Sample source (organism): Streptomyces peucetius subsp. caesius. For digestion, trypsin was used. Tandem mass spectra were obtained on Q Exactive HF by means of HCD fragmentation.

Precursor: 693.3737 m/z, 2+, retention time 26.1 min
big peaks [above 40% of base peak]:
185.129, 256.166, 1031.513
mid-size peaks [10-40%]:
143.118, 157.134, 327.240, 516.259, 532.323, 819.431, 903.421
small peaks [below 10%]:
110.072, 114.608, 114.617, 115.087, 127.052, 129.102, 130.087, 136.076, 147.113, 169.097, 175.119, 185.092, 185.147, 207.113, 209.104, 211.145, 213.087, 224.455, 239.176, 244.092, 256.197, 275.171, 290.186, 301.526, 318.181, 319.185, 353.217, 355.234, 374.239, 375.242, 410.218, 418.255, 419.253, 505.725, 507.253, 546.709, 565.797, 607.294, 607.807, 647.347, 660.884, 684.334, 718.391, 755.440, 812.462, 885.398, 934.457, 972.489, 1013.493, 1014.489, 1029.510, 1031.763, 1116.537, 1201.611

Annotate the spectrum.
[(129.102, "y1-H2O+"), (130.087, "y1-NH3+"), (147.113, "y1+"), (157.134, "a2+"), (185.092, "int(PD-CO)"), (185.129, "b2+"), (213.087, "int(PD)"), (244.092, "int(DQ)"), (256.166, "b3+"), (327.240, "a4+"), (355.234, "b4+"), (410.218, "y7++"), (507.253, "y9-H2O++"), (516.259, "y9++"), (532.323, "y4+"), (565.797, "y10++"), (647.347, "y5+"), (718.391, "y6+"), (819.431, "y7+"), (934.457, "y8+"), (1013.493, "y9-H2O+"), (1014.489, "y9-NH3+"), (1031.513, "y9+"), (1201.611, "y11+")]

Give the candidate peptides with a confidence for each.
ALAVPDTADQTRK
Reliability: 99%

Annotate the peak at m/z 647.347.
mz=647.347; ion=y5+; description=the last 5 residues (DQTRK), charge 1+